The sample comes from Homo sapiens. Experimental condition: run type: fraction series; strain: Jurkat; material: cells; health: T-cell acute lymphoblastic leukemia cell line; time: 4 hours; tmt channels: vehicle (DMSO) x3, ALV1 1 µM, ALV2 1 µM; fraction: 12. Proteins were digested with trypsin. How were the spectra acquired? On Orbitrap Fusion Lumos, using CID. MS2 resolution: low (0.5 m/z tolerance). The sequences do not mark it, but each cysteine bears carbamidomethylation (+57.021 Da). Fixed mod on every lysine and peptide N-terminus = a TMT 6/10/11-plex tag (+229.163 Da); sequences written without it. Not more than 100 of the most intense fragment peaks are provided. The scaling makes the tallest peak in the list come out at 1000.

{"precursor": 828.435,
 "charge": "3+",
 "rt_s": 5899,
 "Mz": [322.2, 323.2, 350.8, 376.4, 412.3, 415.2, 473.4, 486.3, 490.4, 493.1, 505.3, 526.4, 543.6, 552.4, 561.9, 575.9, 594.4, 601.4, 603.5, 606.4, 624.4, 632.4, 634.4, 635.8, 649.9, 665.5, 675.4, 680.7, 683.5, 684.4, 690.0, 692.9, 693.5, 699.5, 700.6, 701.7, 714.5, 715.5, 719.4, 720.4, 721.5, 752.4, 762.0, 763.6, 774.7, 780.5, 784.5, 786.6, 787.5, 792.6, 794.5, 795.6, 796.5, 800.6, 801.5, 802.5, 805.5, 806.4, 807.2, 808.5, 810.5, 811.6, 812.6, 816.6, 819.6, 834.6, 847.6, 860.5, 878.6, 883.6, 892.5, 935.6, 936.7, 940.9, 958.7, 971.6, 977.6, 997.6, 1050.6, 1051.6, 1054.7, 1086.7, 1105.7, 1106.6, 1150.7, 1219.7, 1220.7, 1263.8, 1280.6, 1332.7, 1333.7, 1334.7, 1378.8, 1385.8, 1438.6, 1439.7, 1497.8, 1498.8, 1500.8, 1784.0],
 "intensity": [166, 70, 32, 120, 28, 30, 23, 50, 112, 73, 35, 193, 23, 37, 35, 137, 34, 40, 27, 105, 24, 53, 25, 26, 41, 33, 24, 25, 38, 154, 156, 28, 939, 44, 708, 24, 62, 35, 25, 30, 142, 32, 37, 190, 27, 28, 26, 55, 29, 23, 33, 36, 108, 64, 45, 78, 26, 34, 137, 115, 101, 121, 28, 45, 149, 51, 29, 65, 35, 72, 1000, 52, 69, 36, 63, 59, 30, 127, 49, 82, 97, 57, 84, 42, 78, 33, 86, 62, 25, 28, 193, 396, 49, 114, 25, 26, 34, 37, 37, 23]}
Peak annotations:
350.8  y4^2
376.4  y1
412.3  b5^2
473.4  y2-NH3
490.4  y2
526.4  b7^2
575.9  b8^2
603.5  y3
606.4  b3-H2O
624.4  b3
632.4  b9^2
683.5  y4-NH3
690.0  b10^2
700.6  y4
701.7  y4 13C
752.4  b4
763.6  b11^2
805.5  b5-H2O
806.4  b5-NH3
811.6  y5-H2O
892.5  b13^2
936.7  b6
958.7  y6
997.6  b15^2
1051.6  b7
1054.7  b16^2
1105.7  y7
1106.6  y7 13C
1150.7  b8
1220.7  y8
1263.8  b9
1333.7  y9
1378.8  b10
1784.0  b13
Matches:
- EHQQALDVLDM[Oxidation]EEPINK: high
Modified residues: oxidation on M11
Molecular formula: C101[13C]8H177N25[15N]2O36S
Intensity explained: 47%
Backbone bonds with an ion: 13 of 16
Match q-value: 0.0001
Source protein: Cell division cycle protein 16 homolog (CDC16, Q13042)
Location: 85-101
Organism: Homo sapiens
Measured neutral mass: 2482.283 Da